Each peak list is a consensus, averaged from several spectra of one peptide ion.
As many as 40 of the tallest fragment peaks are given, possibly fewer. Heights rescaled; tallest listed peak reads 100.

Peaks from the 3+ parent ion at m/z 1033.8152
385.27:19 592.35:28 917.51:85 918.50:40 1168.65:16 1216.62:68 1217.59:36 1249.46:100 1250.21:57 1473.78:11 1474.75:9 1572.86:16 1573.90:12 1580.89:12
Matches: {"AEEIC[+57.0215]PDSLPSQTVVEKPSDPIDNDESK": "tentative"}
Explained peaks: y5 (592.35), y8 (917.51), y8 iso1 (918.50), y11 (1216.62), y11 iso1 (1217.59), y23 2+ (1249.46), y13 (1473.78), y13 iso1 (1474.75), y14 (1572.86), y14 iso1 (1573.90)

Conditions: The biological material was derived from Zea mays. Acquired with HCD fragmentation. Low-resolution MS/MS; allow 0.5 m/z on fragment masses.